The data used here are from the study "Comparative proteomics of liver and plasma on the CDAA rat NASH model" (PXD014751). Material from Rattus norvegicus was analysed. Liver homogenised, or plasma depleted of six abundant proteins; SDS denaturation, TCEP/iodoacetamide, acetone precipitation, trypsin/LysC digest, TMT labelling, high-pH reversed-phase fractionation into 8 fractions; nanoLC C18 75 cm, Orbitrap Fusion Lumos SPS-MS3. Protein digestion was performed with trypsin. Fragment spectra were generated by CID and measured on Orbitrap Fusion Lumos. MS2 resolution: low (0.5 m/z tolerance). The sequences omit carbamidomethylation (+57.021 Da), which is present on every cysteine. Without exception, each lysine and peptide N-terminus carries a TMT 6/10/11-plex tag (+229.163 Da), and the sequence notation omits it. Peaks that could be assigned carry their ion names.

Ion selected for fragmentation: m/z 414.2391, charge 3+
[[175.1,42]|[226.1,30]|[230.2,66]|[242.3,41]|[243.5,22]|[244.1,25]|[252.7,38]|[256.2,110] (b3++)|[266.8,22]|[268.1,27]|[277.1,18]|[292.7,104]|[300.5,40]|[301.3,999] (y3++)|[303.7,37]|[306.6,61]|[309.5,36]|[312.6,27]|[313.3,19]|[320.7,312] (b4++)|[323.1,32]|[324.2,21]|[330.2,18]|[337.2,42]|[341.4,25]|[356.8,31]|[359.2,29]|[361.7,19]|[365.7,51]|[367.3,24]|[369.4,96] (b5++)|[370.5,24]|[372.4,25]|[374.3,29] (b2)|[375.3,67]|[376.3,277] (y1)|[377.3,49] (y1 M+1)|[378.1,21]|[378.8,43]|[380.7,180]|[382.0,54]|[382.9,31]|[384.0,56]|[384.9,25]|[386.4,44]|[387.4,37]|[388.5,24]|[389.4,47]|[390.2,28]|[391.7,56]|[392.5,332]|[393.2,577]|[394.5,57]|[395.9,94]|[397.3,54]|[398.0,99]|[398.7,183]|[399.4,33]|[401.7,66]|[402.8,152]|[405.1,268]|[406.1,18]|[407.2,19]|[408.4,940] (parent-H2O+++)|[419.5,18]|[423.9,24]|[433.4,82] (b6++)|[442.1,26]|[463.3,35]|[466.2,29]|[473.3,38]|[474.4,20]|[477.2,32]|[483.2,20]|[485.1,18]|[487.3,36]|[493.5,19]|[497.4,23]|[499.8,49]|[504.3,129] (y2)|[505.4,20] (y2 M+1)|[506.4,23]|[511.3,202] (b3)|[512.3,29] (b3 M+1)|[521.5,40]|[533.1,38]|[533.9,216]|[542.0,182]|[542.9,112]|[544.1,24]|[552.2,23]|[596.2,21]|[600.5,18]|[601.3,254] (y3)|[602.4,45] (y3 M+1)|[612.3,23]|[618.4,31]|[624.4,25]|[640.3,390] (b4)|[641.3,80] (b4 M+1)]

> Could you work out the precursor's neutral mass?
In daltons, 1239.695, from (m/z − 1.00728) × 3.

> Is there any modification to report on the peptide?
No, none to report.

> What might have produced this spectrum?
SGHEPQK - secure

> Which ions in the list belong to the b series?
b2, b3, b4, b5 and b6.

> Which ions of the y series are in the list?
y1, y2 and y3.

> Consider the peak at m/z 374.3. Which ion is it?
Ion b2 is the peak at m/z 374.3: the first 2 residues (SG), charge 1+.

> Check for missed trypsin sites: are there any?
No site was missed.